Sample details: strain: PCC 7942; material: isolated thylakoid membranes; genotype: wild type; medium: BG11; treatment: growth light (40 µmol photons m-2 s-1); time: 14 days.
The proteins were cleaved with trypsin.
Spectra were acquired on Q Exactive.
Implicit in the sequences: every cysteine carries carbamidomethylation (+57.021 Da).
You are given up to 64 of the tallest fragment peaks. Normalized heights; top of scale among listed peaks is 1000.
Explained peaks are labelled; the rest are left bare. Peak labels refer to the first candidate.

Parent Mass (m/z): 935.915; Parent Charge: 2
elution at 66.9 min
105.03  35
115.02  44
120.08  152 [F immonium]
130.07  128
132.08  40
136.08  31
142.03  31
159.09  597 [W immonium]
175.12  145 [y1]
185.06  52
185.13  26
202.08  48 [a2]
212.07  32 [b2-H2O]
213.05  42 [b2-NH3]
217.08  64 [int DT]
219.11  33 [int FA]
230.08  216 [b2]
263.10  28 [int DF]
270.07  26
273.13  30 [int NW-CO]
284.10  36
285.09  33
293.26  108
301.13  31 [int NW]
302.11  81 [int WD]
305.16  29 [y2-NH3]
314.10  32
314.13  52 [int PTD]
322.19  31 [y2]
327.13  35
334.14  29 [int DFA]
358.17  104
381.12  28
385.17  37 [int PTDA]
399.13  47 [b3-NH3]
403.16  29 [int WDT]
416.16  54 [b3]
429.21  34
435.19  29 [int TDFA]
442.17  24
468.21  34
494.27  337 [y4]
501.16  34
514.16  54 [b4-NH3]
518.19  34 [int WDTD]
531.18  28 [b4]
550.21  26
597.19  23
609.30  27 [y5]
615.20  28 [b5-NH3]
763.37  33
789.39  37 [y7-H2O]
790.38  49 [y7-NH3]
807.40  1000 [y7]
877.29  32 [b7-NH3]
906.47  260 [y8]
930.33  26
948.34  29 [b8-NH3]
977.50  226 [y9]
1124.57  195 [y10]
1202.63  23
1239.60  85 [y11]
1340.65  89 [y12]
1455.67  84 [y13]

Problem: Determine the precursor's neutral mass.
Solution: M = (m/z − 1.00728) × 2 = 1869.815 Da.

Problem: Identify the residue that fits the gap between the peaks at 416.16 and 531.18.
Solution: Gap: 115.02 | Match: aspartate (D) | Residue mass: 115.03

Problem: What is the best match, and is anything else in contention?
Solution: DNWDTDFAVPTDATFR
ID confidence: very high
Alternative assignments: none close

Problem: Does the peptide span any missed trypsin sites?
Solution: No, none.

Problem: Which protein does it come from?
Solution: Uncharacterized protein (Synpcc7942_0317, Q31RH0), residues 56 to 71 (shared; other genes: 1).

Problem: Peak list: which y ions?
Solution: y1, y2, y4, y5, y7, y8, y9, y10, y11, y12 and y13.